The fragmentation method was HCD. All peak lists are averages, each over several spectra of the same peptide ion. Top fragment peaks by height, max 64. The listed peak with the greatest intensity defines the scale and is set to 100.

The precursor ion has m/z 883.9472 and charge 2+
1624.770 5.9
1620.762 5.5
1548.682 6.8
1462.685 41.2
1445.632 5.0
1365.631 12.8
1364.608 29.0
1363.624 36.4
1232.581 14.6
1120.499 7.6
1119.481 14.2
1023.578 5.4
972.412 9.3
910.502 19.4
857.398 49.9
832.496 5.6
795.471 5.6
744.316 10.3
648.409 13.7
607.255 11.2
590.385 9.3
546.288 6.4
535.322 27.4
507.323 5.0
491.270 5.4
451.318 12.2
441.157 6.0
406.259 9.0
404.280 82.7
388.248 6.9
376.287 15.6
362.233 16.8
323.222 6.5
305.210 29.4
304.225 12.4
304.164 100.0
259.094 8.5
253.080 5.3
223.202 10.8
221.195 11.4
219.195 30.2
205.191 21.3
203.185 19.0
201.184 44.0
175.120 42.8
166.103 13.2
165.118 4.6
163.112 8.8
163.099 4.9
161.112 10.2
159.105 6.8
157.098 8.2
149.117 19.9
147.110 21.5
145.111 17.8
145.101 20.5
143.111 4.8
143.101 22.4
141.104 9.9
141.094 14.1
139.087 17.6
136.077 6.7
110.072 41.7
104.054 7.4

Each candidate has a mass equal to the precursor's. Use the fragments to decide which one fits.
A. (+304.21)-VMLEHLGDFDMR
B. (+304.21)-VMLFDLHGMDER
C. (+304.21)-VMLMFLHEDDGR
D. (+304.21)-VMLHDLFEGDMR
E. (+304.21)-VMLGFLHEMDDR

The answer is (+304.21)-VMLFDLHGMDER, option B. Matches among the b and y ions: 7 for A, 15 for B, 7 for C, 8 for D and 7 for E.

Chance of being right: 99%
Fragment annotation: imm M = 104.054, imm H = 110.072, y1 = 175.120, y2 = 304.164, cleaved tag = 305.210, a1 = 376.287, b1 = 404.280, internal-HGMD = 441.157, a2 = 507.323, b2 = 535.322, y5 = 607.255, b3 = 648.409, y6 = 744.316, b4 = 795.471, y7 = 857.398, b5 = 910.502, y8 = 972.412, b6 = 1023.578, y9 = 1119.481, y9 iso1 = 1120.499, y10 = 1232.581, y11 = 1363.624, y11 iso1 = 1364.608, y11 iso2 = 1365.631